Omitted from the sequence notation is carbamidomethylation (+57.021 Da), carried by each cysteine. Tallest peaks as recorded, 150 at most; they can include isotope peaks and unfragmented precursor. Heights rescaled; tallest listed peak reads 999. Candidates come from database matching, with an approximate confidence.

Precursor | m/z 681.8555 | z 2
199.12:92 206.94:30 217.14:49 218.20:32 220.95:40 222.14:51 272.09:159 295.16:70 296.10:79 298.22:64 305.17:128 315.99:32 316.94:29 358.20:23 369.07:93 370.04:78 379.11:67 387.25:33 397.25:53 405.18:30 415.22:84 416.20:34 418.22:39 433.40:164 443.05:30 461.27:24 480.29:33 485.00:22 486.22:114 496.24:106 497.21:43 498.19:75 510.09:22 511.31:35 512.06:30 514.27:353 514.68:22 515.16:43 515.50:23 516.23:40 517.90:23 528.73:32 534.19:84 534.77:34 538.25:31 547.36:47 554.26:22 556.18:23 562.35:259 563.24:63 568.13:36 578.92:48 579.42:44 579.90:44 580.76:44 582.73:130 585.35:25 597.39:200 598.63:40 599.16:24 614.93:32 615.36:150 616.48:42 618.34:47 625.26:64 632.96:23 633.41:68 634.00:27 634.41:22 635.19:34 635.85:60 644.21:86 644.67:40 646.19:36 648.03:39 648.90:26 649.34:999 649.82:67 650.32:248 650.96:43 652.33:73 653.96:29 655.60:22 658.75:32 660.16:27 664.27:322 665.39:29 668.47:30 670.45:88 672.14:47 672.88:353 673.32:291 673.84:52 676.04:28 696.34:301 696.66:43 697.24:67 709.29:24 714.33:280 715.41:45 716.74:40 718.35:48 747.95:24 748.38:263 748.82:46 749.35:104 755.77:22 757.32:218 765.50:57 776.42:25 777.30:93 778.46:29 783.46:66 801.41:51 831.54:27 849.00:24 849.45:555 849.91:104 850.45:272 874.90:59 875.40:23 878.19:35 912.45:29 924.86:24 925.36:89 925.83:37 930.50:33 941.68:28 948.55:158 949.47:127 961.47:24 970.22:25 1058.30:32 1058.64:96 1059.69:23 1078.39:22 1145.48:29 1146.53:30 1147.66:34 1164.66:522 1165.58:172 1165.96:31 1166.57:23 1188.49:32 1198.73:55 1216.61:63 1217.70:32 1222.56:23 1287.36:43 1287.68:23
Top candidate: VVSEVTVSEQSAK
Reliability: 0.99
Chemical formula: C57H99N15O23
Theoretical neutral mass: 1361.7038 Da
Precursor mass error: -5.4 ppm
Share of listed intensity explained: 50%
Cleavages seen: 10 of 12
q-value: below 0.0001
Protein: Aspartoacylase (AB1Y20_009779, A0AB34K621)
Location: 410-422
Neutral mass: 1361.696 Da
Order taken from the database: S3-E4
Marked peaks: {"218.20": "y(2)", "305.17": "y(3)", "433.40": "y(4)", "562.35": "y(5)", "649.34": "y(6)", "748.38": "y(7)", "849.45": "y(8)", "948.55": "y(9)", "1164.66": "y(11)", "582.73": "y(11)++", "199.12": "b(2)", "415.22": "b(4)", "514.27": "b(5)", "615.36": "b(6)", "714.33": "b(7)", "801.41": "b(8)", "1058.64": "b(10)", "1216.61": "b(12)", "397.25": "b(4)-H2O", "496.24": "b(5)-H2O", "597.39": "b(6)-H2O", "696.34": "b(7)-H2O", "783.46": "b(8)-H2O", "912.45": "b(9)-H2O", "387.25": "a(4)", "486.22": "a(5)", "672.88": "precursor-H2O++", "497.21": "b(5)-H2O isotope", "563.24": "y(5) isotope", "616.48": "b(6) isotope", "715.41": "b(7) isotope", "1059.69": "b(10) isotope", "1165.58": "y(11) isotope", "1217.70": "b(12) isotope"}

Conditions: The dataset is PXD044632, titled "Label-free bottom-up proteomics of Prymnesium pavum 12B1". The sample comes from Prymnesium parvum. Experimental condition: strain: 12B1; material: lyophilized cell pellet; extract: tryptic peptides (urea/SDS lysate). The peptides result from digestion with trypsin. The fragmentation method was CID, and the measurements were made on Orbitrap Fusion. Fragment m/z values are accurate only to about 0.5.